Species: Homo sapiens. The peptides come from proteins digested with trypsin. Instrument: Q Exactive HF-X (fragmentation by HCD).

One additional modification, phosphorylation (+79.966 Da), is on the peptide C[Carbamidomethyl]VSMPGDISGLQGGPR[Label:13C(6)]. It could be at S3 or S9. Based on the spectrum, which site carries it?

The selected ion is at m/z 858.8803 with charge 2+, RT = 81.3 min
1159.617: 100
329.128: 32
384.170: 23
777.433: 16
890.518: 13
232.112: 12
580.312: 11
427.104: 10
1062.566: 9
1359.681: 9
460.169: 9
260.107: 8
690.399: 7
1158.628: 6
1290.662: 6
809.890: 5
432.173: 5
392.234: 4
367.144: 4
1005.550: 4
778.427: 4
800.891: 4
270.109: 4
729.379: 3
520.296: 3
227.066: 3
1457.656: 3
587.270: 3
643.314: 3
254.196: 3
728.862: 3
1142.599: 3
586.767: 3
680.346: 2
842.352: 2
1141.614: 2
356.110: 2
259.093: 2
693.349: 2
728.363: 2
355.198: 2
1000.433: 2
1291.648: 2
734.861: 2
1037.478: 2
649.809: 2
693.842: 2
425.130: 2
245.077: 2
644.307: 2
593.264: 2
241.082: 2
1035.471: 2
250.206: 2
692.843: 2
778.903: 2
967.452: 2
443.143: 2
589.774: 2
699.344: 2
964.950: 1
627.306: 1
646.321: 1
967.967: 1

The site is S3: C[Carbamidomethyl]VS[Phospho]MPGDISGLQGGPR[Label:13C(6)]. Take y(8) at 777.433, y(9) at 890.518 and y(12) at 1159.617: this evidence fits S3 and not S9.

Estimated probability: 99%
Matched peaks:
232.11	a(2)
260.11	b(2)
270.11	internal-PGD
329.13	b(3)-98
392.23	y(4)
427.10	b(3)
460.17	b(4)-98
520.30	y(5)
580.31	y(12)^2
680.35	y(14)-98^2
690.40	y(7)
777.43	y(8)
809.89	prec-98^2
842.35	b(8)-98
890.52	y(9)
1005.55	y(10)
1062.57	y(11)
1141.61	y(12)-18
1142.60	y(12)-17
1159.62	y(12)
1290.66	y(13)
1359.68	y(14)-98
1457.66	y(14)